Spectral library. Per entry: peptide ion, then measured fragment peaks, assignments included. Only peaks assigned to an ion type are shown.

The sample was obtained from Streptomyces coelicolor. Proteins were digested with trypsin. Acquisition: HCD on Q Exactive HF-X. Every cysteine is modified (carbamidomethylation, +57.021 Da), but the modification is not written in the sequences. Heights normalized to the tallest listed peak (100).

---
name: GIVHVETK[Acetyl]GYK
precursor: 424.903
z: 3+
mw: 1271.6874
mz_values: [102.055, 110.071, 126.091, 129.102, 130.086, 136.076, 143.118, 147.113, 171.113, 209.139, 228.135, 237.134, 310.176, 329.183, 336.202, 367.197, 391.198, 407.242, 465.247, 493.258, 502.263, 506.310, 537.301, 542.796, 551.797, 620.339, 635.349, 638.351, 749.381, 767.393, 848.451, 866.461]
intensity_values: [2, 29, 25, 14, 8, 11, 100, 12, 10, 18, 2, 49, 4, 3, 9, 14, 2, 4, 2, 5, 34, 2, 7, 2, 9, 1, 2, 10, 4, 15, 3, 34]
assignment: ["immonium E", "immonium H", "immonium K(ac)-NH3", "y1-H2O", "y1-NH3", "immonium Y", "a2", "y1", "b2", "internal VH-CO", "internal K[Acetyl]G", "internal VH", "y2", "internal TK[Acetyl]G", "internal VHV", "y3", "internal K[Acetyl]GY", "b4", "internal VHVE", "y8-H2O++", "y8++", "b5", "y4", "y9-H2O++", "y9++", "y5-H2O", "b6", "y5", "y6-H2O", "y6", "y7-H2O", "y7"]
Match probability: 99%

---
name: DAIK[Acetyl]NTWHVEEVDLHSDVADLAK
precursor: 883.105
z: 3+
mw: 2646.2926
mz_values: [110.071, 126.091, 129.102, 130.086, 143.118, 147.113, 159.076, 159.092, 187.071, 200.139, 201.123, 216.098, 218.149, 237.135, 251.149, 284.196, 285.155, 300.154, 331.233, 446.261, 470.262, 478.246, 517.298, 534.787, 616.369, 731.394, 818.428, 888.939, 955.484, 981.981, 1008.495, 1068.561, 1089.523, 1090.025, 1166.562, 1174.566, 1183.596, 1540.735]
intensity_values: [94, 100, 62, 37, 16, 70, 33, 30, 41, 10, 14, 12, 42, 15, 17, 11, 18, 37, 39, 11, 14, 36, 16, 26, 19, 13, 64, 23, 37, 11, 14, 11, 16, 26, 11, 10, 15, 11]
assignment: ["immonium H", "immonium K(ac)-NH3", "y1-H2O", "y1-NH3", "immonium K(ac)", "y1", "a2", "immonium W", "b2", "y2-H2O", "y2-NH3", "internal NT", "y2", "internal HV", "internal LH", "internal IK[Acetyl]", "internal K[Acetyl]N", "b3", "y3", "y4", "b4", "y9++", "y5", "y10++", "y6", "y7", "y8", "y16++", "y9", "y17++", "b8", "y10", "y19++", "y19++ 13C", "y11-NH3", "y20++", "y11", "y14"]
Match probability: 99%

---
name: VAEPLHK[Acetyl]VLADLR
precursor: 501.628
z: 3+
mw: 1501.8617
mz_values: [102.055, 110.071, 126.091, 143.118, 158.092, 171.112, 173.092, 175.119, 183.149, 185.128, 201.086, 211.144, 251.149, 271.175, 288.202, 298.139, 300.156, 308.171, 348.202, 403.229, 474.267, 497.295, 518.308, 553.838, 587.350, 602.363, 617.377, 629.340, 657.880, 686.418, 702.400, 817.451, 856.523, 916.523, 993.582, 1106.669]
intensity_values: [9, 26, 15, 45, 3, 41, 5, 16, 6, 3, 8, 3, 4, 3, 100, 3, 4, 7, 5, 5, 11, 23, 6, 3, 18, 27, 6, 7, 14, 20, 9, 3, 25, 7, 12, 3]
assignment: ["immonium E", "immonium H", "immonium K(ac)-NH3", "a2", "y1-NH3", "b2", "internal AE-CO", "y1", "internal PL-CO", "internal LA", "internal AE", "internal PL", "internal LH", "y2-NH3", "y2", "internal AEP", "b3", "internal HK[Acetyl]", "internal PLH", "y3", "y4", "y8++", "internal PLHK[Acetyl]", "y9++", "y5", "y10++", "internal PLHK[Acetyl]V", "b6-H2O", "y11-H2O++", "y6", "y12++", "b7", "y7", "b8", "y8", "y9"]
Match probability: 99%

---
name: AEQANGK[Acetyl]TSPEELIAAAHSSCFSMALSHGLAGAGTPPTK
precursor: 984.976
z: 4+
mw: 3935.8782
mz_values: [101.071, 110.071, 120.081, 126.091, 129.102, 147.113, 173.092, 200.103, 201.087, 228.134, 329.145, 342.177, 356.144, 400.181, 442.265, 469.227, 514.222, 553.800, 554.221, 571.241, 597.319, 724.327, 728.393, 741.354, 799.431, 930.955, 969.537, 1003.495, 1003.825, 1032.509, 1038.996, 1066.189, 1066.518, 1106.594, 1107.536, 1178.566, 1193.614, 1214.088, 1270.625]
intensity_values: [58, 28, 11, 73, 12, 10, 21, 16, 36, 17, 73, 21, 15, 28, 100, 16, 11, 12, 13, 13, 12, 12, 19, 11, 16, 12, 27, 16, 43, 11, 13, 13, 47, 16, 26, 14, 15, 20, 11]
assignment: ["immonium Q", "immonium H", "immonium F", "immonium K(ac)-NH3", "y1-H2O", "y1", "a2", "internal QA", "b2", "internal GK[Acetyl]", "b3", "internal NGK[Acetyl]", "internal PEE", "b4", "y4", "internal PEEL", "b5", "y12++", "b6-NH3", "b6", "y13++", "b7-NH3", "y8", "b7", "y9", "b18++", "y11", "y30+++", "y30+++ 13C", "y31+++", "y21++", "y32+++", "y32+++ 13C", "y12", "y22++", "y24++", "y13", "y25++", "y26++"]
Match probability: 99%

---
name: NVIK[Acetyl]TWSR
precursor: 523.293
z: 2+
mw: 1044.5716
mz_values: [126.091, 143.118, 159.091, 175.119, 186.123, 214.118, 262.149, 327.203, 448.229, 549.277, 701.372, 719.382, 832.464]
intensity_values: [100, 11, 4, 14, 64, 24, 6, 5, 6, 22, 4, 35, 61]
assignment: ["immonium K(ac)-NH3", "immonium K(ac)", "immonium W", "y1", "a2", "b2", "y2", "b3", "y3", "y4", "y5-H2O", "y5", "y6"]
Match probability: 99%